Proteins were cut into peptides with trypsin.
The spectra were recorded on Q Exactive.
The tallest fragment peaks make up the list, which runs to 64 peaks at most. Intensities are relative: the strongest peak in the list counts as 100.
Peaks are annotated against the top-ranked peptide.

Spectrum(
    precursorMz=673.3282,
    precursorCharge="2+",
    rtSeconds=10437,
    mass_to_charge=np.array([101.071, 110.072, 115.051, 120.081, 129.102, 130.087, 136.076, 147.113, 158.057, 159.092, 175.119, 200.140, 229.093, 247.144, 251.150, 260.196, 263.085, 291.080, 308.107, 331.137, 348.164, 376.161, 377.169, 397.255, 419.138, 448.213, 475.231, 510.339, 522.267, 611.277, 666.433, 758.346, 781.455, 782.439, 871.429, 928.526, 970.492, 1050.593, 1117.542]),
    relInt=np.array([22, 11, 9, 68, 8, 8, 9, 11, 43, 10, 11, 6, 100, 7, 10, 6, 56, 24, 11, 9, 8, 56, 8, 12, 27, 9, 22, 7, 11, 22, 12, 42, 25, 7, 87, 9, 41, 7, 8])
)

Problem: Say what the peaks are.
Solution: 175.12 -> y1 | 448.21 -> y4 | 611.28 -> y5 | 758.35 -> y6 | 871.43 -> y7 | 970.49 -> y8 | 158.06 -> b1 | 229.09 -> b2 | 376.16 -> b3 | 475.23 -> b4 | 348.16 -> a3 | 247.14 -> internal FV | 120.08 -> immonium F | 136.08 -> immonium Y

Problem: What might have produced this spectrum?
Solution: (carb)-NAFVIFYSGER [strong, 90%]